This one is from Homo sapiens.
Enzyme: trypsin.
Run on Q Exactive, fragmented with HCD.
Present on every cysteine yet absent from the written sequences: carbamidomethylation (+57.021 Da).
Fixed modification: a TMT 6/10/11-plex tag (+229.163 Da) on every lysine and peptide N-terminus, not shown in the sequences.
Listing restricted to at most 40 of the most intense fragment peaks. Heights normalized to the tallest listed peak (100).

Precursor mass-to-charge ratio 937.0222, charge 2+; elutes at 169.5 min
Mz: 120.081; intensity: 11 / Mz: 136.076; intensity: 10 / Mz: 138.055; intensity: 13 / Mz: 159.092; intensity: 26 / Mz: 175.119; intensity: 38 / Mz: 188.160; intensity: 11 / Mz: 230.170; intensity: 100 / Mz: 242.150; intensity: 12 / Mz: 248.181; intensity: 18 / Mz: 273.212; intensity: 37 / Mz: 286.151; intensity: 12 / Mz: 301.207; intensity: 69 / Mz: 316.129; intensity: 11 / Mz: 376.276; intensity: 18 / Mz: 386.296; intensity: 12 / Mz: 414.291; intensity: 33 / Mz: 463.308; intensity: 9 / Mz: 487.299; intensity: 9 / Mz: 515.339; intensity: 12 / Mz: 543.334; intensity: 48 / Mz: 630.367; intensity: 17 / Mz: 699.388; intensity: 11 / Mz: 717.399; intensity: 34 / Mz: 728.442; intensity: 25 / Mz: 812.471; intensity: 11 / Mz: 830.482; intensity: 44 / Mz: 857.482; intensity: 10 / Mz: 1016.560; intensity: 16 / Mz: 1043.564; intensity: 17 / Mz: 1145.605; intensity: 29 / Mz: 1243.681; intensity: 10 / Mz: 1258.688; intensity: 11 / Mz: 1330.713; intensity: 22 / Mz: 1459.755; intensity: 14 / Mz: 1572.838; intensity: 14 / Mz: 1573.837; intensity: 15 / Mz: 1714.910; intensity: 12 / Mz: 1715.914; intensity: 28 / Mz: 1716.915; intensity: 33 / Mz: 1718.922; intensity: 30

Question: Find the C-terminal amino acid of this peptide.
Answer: Arginine [R].

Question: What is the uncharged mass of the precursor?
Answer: The value is 1872.030 Da, the product of (m/z − 1.00728) and 2.

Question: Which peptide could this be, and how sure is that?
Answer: ALESSLWELQALQR - 0.99

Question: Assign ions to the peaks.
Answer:
y1: 175.119
y4: 487.299
y6: 728.442
y7: 857.482
y8: 1043.564
y10: 1243.681
y11: 1330.713
y12: 1459.755
y13: 1572.838
b1: 301.207
b2: 414.291
b3: 543.334
b4: 630.367
b5: 717.399
b6: 830.482
b7: 1016.560
b8: 1145.605
b9: 1258.688
y2-NH3: 286.151
b5-H2O: 699.388
b6-H2O: 812.471
a1: 273.212
a2: 386.296
a3: 515.339
internal LQ: 242.150
internal WE: 316.129
imm W: 159.092
cleaved tag: 230.170
y13+i: 1573.837

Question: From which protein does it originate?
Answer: Nucleolar complex protein 4 homolog (NOC4L, Q9BVI4), residues 430 to 443.

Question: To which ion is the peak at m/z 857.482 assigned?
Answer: mz=857.482; ion=y7; description=the last 7 residues (ELQALQR), charge 1+

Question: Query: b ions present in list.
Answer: b1, b2, b3, b4, b5, b6, b7, b8 and b9.

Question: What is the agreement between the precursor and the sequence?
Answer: Theoretical m/z 937.0227; mass error -0.5 ppm.